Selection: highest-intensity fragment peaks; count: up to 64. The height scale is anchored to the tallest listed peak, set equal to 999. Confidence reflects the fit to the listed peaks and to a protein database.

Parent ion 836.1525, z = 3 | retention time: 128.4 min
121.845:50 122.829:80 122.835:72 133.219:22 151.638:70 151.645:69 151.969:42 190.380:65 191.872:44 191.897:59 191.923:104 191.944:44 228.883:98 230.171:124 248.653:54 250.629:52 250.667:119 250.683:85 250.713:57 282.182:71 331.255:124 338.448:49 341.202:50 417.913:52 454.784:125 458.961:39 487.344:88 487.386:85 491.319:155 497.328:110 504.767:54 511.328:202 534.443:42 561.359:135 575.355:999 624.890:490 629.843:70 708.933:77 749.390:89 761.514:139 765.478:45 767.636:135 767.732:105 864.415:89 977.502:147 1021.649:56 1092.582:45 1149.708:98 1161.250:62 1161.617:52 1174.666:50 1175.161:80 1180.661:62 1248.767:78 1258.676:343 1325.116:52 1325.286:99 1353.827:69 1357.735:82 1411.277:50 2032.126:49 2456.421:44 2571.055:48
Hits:
1. (+229.16)-K(+229.16)GTYIQVPAIIDK(+229.16)EED (99%)
Elemental formula: C105[13C]12H191N22[15N]3O34
Theoretical neutral mass: 2505.4299 Da
Error: +2.3 ppm
Intensity explained: 50%
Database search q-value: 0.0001
From protein: Aspartyl/glutamyl-tRNA(Asn/Gln) amidotransferase subunit C (gatC, A0AAX0K5V8)
Location: 83-98
Taxon: Lacticaseibacillus rhamnosus
Observed mass: 2505.436 Da
Order taken from the database: K1-Y4, K13-D16
Annotation: y4 749.390; y5 864.415; y6 977.502; y8 1161.617; y9 1258.676; y9²⁺ 629.843; y10 1357.735; b4²⁺ 454.784; b5 1021.649; b5²⁺ 511.328; b6 1149.708; b6²⁺ 575.355; b7 1248.767; b7²⁺ 624.890; b9²⁺ 708.933; b10²⁺ 765.478; int. PAI 282.182; whole tag 230.171

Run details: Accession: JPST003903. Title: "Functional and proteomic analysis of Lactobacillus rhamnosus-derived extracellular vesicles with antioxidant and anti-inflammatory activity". The sample was prepared from Lacticaseibacillus rhamnosus. Conditions of this sample: strain: BS-Pro-8 (KCTC 15876BP); material: bacterial vesicles (extracellular vesicles and cell-derived vesicles, pooled); method: TMT 6-plex, nano-LC C18, Orbitrap Exploris 480; tmt channels: extracellular vesicles and cell-derived vesicles. Protease used: trypsin. The data were collected using HCD fragmentation.